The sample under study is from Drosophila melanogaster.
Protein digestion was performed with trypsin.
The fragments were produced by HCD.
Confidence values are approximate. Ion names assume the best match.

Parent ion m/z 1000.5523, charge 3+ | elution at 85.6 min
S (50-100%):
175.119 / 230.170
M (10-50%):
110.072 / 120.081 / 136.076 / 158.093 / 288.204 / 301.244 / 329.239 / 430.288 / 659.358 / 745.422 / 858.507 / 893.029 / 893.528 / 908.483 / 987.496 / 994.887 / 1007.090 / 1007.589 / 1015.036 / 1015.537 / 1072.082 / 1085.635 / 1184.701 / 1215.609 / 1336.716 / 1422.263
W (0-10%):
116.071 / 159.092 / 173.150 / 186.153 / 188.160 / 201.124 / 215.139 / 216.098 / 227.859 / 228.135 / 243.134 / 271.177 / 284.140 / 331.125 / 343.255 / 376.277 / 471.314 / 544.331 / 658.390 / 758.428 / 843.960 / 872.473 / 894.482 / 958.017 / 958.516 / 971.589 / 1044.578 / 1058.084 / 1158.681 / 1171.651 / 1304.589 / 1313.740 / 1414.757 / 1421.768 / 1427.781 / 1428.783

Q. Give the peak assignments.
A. y1-NH3 158.093, y1 175.119, int. IS 201.124, int. LE-CO 215.139, int. TN 216.098, int. NI 228.135, cleaved tag 230.170, int. LE 243.134, y2-NH3 271.177, y2 288.204, a1 301.244, b1 329.239, int. TND 331.125, b2 430.288, b3 544.331, y6 658.390, b4 659.358, y7 745.422, b5 758.428, b11^2 843.960, y8 858.507, b6 872.473, y14^2 893.029, y14^2 iso1 893.528, b12^2 908.483, b13^2 958.017, b13^2 iso1 958.516, y9 971.589, b7 987.496, precursor-NH3^3 994.887, y16^2 1007.090, y16^2 iso1 1007.589, b14^2 1015.036, b14^2 iso1 1015.537, y10 1085.635, y11 1184.701, b9 1215.609, y12 1313.740, y13 1427.781, y13 iso1 1428.783

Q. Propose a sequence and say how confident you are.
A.
1) [TMT6plex]-VTNDVNDLDK[TMT6plex]NEVNIISGALELR: 99%

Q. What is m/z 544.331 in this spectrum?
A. For m/z 544.331, the assignment is b3: the first 3 residues (VTN), charge 1+.

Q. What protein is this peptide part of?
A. Unextended protein (uex, A0A0B7P9G0), residues 350 to 372.